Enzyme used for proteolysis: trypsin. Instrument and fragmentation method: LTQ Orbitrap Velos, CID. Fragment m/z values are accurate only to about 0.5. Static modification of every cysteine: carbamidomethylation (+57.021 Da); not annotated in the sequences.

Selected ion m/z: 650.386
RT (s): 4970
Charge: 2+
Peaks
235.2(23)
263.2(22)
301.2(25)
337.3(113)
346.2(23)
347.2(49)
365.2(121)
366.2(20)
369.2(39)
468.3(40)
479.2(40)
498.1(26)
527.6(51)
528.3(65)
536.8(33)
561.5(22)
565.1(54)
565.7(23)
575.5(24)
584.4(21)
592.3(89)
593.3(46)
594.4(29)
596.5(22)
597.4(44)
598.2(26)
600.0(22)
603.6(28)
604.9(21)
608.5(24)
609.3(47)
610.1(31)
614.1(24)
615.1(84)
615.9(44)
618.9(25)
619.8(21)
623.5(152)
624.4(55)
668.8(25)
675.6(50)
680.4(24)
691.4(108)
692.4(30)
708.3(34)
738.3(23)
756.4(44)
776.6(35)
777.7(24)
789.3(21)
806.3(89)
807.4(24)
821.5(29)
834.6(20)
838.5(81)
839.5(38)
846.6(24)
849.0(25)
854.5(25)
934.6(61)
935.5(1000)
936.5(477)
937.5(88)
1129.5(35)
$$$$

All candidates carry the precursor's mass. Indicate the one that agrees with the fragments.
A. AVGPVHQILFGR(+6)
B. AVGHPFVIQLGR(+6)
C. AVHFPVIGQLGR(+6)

Answer: B
Matched ions (b and y): 6 for A, 15 for B and 6 for C.

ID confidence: almost certain, 98%
Fragment annotation: y4 at 479.2, y5 at 592.3, y6 at 691.4, y7 at 838.5, y8 at 935.5, y8++ at 468.3, y9++ at 536.8, y11++ at 615.1, b4 at 365.2, b6 at 609.3, b7 at 708.3, b4-H2O at 347.2, a7 at 680.4, a4 or y6-H2O++ at 337.3, b4 M+1 at 366.2, y5 M+1 at 593.3, y6 M+1 at 692.4, y7 M+1 at 839.5, y8 M+1 at 936.5